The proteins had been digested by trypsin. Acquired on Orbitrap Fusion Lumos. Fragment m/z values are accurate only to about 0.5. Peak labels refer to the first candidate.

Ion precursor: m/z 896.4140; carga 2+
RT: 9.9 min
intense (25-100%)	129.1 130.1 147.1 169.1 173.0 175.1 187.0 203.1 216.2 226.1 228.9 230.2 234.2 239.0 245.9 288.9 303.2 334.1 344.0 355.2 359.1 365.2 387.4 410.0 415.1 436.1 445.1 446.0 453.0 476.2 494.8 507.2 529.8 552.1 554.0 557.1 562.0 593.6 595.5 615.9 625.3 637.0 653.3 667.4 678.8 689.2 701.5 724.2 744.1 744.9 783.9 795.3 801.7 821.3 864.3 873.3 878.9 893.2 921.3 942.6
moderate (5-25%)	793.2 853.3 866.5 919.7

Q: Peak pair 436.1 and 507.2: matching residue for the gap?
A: Taking the difference yields 71.1, in agreement with alanine (A), residue mass 71.0.

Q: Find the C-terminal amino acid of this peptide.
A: K = lysine.

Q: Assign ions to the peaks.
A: [(147.1, "y1"), (234.2, "y2"), (365.2, "y3"), (436.1, "y4"), (507.2, "y5"), (921.3, "y9"), (529.8, "y10^2"), (615.9, "y12^2"), (689.2, "y13^2"), (187.0, "b2"), (415.1, "b4"), (129.1, "y1-H2O"), (169.1, "b2-H2O"), (853.3, "b8-H2O")]

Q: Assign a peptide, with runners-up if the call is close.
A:
- ADVEFATHEDAVAAMSK 99%

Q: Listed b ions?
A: b2 and b4.

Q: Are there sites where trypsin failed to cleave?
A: Zero missed sites.

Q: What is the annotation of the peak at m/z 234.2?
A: m/z 234.2 is labelled y2, which refers to the last 2 residues (SK), charge 1+.

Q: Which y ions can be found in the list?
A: y1, y2, y3, y4, y5, y9, y10, y12 and y13.